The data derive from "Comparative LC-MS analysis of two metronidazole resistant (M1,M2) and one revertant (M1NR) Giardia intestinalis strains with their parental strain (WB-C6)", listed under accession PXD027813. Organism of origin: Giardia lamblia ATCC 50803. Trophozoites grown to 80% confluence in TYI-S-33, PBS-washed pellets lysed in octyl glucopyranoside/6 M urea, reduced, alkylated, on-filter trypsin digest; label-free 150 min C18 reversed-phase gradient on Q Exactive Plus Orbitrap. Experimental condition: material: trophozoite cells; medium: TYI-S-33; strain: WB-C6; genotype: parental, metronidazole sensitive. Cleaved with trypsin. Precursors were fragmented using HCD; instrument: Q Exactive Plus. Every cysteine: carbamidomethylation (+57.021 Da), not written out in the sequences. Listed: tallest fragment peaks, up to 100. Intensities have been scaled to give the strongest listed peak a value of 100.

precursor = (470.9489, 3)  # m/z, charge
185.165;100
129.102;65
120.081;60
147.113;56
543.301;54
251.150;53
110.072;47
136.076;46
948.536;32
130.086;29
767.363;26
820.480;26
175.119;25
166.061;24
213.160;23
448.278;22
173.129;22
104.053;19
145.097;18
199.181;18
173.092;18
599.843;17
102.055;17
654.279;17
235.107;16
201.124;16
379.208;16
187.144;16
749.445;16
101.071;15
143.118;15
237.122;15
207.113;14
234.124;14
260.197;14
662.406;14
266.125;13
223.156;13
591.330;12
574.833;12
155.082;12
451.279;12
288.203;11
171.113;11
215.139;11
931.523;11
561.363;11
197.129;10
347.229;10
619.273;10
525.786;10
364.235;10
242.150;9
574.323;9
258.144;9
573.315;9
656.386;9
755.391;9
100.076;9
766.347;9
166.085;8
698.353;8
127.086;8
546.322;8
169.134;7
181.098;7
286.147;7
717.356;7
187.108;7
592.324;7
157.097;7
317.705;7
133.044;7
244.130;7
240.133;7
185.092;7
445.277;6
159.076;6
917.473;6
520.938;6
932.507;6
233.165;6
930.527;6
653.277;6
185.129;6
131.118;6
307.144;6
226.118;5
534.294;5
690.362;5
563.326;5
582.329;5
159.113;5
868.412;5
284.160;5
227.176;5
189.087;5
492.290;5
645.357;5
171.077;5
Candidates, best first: {"VIIHQASTLTSIK": "99%"}
Modified residues: none; Bond coverage: 10 of 12; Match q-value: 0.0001; Measured neutral mass: 1409.825 Da; Stretches of unproven order: A6-T8
Identified fragments: a(2) 185.165, y(1)-H2O 129.102, y(1) 147.113, y(10)++ 543.301, imm(H) 110.072, y(9) 948.536, y(1)-NH3 130.086, y(8) 820.480, b(2) 213.160, y(4) 448.278, y(11)++ 599.843, int. IHQ 379.208, imm(Q) 101.071, y(2) 260.197, y(11)-NH3++ 591.330, y(5) 561.363, y(3) 347.229, int. IIH 364.235, y(12)++ 656.386, y(9)-H2O 930.527, y(10)-H2O++ 534.294, int. IIHQ 492.290